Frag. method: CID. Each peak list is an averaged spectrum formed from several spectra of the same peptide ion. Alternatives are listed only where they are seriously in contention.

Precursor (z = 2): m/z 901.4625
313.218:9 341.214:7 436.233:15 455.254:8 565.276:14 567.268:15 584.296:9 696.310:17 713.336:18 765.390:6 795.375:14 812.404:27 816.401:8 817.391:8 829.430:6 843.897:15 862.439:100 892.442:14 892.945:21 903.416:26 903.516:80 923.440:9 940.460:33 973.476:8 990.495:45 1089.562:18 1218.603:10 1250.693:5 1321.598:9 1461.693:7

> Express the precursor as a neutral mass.
By the relation M = (m/z − 1.00728) × 2, M is 1800.910 Da.

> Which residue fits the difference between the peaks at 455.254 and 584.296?
A gap of 129.042 fits glutamate (E), residue mass 129.043.

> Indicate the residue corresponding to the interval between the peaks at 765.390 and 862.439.
The spacing comes out at 97.049. That corresponds to proline (P), residue mass 97.053.

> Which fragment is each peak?
313.218 a4; 341.214 b4; 436.233 y4; 455.254 b5; 565.276 y5; 567.268 b6-NH3; 584.296 b6; 696.310 b7-NH3; 713.336 b7; 765.390 y7; 795.375 b8-NH3; 812.404 b8; 816.401 y15++; 862.439 y8; 892.442 prec-H2O++; 892.945 prec-NH3++; 923.440 b9-NH3; 940.460 b9; 973.476 y9-NH3; 990.495 y9; 1089.562 y10; 1218.603 y11; 1461.693 y13

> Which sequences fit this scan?
GLGLNEEVQPSIESTTK
How sure: 99%

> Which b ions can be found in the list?
b4, b5, b6, b7, b8 and b9.